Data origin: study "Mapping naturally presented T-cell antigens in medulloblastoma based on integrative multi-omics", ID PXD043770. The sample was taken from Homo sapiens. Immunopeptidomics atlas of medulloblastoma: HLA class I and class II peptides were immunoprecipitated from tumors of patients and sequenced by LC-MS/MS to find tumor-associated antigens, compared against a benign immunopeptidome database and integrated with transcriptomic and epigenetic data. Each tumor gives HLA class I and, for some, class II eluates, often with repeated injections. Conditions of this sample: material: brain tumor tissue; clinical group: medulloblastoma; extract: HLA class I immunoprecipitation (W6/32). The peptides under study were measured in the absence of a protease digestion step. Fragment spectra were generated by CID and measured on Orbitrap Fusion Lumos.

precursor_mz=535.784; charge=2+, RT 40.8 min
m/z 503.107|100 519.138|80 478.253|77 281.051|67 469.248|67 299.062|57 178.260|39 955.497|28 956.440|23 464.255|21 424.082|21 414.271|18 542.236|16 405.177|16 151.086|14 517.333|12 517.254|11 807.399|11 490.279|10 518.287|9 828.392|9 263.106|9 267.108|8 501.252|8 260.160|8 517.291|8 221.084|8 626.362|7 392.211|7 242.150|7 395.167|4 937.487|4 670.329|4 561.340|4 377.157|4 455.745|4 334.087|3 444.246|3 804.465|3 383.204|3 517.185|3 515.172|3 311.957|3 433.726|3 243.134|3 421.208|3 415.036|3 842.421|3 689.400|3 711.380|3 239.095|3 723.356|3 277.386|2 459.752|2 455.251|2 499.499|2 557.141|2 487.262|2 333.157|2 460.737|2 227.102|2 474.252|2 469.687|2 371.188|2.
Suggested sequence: HEQFKATLP - 0.99
Cleavages seen: 7 of 8
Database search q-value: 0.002
Stretches of unproven order: H1-E2
Fragment matches:
263.11 → b4-NH3++
267.11 → b2
371.19 → b6++
377.16 → b3-H2O
395.17 → b3
405.18 → internal-EQF
414.27 → internal-KATL
469.25 → b8-H2O++
478.25 → b8++
542.24 → b4
670.33 → b5
723.36 → b6-H2O
804.47 → y7
842.42 → b7
937.49 → b8-H2O
955.50 → b8